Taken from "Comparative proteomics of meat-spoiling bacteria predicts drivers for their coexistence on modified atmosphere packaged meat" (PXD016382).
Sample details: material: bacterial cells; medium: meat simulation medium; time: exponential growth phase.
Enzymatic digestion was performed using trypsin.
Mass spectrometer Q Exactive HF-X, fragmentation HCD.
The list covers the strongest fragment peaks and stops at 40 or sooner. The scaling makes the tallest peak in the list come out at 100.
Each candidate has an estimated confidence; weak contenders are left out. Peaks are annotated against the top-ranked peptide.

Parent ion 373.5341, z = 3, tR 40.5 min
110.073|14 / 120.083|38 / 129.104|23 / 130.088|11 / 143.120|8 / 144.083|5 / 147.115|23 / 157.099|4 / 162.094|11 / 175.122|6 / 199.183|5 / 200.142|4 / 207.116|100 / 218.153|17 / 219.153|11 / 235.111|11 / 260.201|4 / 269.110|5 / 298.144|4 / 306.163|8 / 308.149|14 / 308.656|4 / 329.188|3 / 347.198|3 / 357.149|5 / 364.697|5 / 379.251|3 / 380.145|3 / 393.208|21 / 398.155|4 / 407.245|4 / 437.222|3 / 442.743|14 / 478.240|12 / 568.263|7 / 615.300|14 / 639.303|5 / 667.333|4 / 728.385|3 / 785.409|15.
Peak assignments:
- 147.115: y1
- 218.153: y2
- 347.198: y3
- 478.240: y4
- 615.300: y5
- 728.385: y6
- 364.697: y6 2+
- 785.409: y7
- 393.208: y7 2+
- 442.743: y8 2+
- 235.111: b2
- 129.104: y1-H2O
- 130.088: y1-NH3
- 200.142: y2-H2O
- 329.188: y3-H2O
- 207.116: a2
- 157.099: int. VG
- 269.110: int. HM
- 380.145: int. HME-H2O
- 398.155: int. HME
- 407.245: int. VGLH
- 110.073: H immonium
- 120.083: F immonium
Best match: SFVGLHMEAK, probability 0.99
Theoretical neutral mass: 1117.5590 Da
Mass error: +19.1 ppm
Matched intensity: 77%
Backbone bonds with an ion: 8 of 9
Protein: DeoR/GlpR transcriptional regulator (iolR, A0A1D2KT05)
Measured neutral mass: 1117.580 Da
Stretches of unproven order: S1-F2